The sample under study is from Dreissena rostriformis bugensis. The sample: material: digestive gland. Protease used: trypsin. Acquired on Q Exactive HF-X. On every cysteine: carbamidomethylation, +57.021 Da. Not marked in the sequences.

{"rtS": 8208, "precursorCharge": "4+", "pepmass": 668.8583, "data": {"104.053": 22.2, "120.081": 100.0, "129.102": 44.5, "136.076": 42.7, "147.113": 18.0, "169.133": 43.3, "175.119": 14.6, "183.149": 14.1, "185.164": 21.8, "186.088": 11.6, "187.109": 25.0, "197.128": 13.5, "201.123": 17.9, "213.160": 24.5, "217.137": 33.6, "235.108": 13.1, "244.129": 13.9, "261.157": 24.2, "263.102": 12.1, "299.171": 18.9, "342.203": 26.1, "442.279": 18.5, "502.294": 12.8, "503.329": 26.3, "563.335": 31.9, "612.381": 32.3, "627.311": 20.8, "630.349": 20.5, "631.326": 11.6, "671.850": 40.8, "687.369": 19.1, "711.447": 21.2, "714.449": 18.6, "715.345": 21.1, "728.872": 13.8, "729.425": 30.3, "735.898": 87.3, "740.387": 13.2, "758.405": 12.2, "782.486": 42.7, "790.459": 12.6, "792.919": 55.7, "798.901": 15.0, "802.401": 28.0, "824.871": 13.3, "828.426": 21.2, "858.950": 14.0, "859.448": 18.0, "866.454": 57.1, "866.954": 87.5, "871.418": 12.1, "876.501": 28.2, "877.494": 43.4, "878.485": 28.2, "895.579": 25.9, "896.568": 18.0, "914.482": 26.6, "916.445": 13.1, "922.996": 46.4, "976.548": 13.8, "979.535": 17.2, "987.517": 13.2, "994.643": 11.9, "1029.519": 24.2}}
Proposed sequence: LMGDLGQILFNPIELRDEDSIRK
Confidence: high
Peak labels: imm. F (120.08); y14++ iso1 (866.95); y12++ (735.90); y14++ (866.45); y13++ (792.92); y15++ (923.00); y1-H2O+ (129.10); a2+ (217.14); y15-NH3++ (914.48); y4+ (503.33); imm. M (104.05); b8+ (828.43); b7+ (715.35); y11++ (687.37); internal LGQ (299.17); y1+ (147.11); y16++ (979.54)